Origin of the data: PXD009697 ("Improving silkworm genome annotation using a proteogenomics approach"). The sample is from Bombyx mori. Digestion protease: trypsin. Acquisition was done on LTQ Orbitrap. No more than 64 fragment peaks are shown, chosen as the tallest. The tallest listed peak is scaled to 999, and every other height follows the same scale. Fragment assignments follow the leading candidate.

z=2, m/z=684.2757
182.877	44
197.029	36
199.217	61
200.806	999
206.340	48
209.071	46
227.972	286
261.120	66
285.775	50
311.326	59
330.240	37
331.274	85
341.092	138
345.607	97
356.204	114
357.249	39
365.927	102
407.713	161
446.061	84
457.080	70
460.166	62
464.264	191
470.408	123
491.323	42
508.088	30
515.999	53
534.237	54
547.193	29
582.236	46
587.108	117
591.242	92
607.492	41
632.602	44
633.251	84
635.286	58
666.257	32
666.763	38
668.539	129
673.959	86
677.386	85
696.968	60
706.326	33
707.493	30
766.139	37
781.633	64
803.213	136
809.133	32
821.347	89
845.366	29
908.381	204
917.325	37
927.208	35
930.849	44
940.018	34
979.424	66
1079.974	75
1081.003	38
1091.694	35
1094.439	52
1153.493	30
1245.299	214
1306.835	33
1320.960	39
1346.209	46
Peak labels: y8 at 908.381; y11++ at 591.242; y7 at 821.347; y9 at 979.424; b5 at 460.166; y5 at 635.286; y4 at 534.237; y10 at 1094.439; y11-H2O++ at 582.236; y6 at 706.326; b6 at 547.193
Call: DASDASDATEEEK, strong, 90%
Molecular formula: C52H82N14O29 | Calculated monoisotopic mass: 1366.5372 Da | Precursor mass error: -0.3 ppm | Explained intensity: 14% | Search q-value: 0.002 | Precursor neutral mass: 1366.537 Da | Cleavage: one end was not made by the enzyme | Residues the ladder does not order: D1-A2, E10-K13